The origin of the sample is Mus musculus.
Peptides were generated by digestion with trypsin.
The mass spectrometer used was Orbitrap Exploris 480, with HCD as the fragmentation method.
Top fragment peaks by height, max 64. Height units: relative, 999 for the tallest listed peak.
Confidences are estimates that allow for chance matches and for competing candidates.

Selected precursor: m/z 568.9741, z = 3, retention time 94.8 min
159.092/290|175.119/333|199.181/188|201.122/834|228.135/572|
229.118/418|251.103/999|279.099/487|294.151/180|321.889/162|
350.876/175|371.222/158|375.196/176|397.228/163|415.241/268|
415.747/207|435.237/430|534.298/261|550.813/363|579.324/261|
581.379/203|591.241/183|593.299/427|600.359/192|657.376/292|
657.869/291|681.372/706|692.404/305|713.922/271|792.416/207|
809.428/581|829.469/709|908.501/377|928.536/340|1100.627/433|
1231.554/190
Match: DYLNVTAVHLFKER (0.99)
Modified residues: none
Formula: C78H121N21O22
Calculated monoisotopic mass: 1703.8995 Da
Mass error: +0.6 ppm
From protein: Coagulation factor XIII A chain (F13a1, Q8BH61)
Protein positions: 44-57
Observed mass: 1703.900 Da
Assigned peaks: y(1) at 175.119; y(4) at 579.324; y(5) at 692.404; y(6) at 829.469; y(6)^2 at 415.241; y(7) at 928.536; y(9) at 1100.627; y(9)^2 at 550.813; y(10)^2 at 600.359; y(11)^2 at 657.376; y(12)^2 at 713.922; b(2) at 279.099; a(2) at 251.103; internal VT at 201.122; internal LN at 228.135